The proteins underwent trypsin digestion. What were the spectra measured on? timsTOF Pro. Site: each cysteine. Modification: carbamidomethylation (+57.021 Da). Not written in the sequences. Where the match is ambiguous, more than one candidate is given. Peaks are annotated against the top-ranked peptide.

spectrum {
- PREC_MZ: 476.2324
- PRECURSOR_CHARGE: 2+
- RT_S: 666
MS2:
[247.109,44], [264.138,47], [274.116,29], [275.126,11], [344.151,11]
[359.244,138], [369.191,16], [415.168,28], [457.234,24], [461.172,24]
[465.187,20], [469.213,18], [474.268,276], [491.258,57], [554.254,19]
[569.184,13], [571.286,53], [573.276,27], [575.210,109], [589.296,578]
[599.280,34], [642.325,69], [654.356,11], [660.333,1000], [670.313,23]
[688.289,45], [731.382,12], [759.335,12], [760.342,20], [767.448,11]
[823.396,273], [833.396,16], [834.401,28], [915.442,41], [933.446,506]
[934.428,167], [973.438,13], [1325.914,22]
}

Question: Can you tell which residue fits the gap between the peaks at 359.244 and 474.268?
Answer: The interval measures 115.024 and matches aspartate (D), residue mass 115.027.

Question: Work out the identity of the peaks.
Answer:
y6	660.333
y5	589.296
y4	474.268
y7	823.396
y3	359.244
b5-H2O	575.210
y6-H2O	642.325
y5-H2O	571.286
a2	264.138
b6-H2O	688.289
b2-H2O	274.116
b4-NH3	461.172
b7-H2O	759.335

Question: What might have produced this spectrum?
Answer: QYADDLAR
ID confidence: firm

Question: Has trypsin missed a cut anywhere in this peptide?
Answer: No.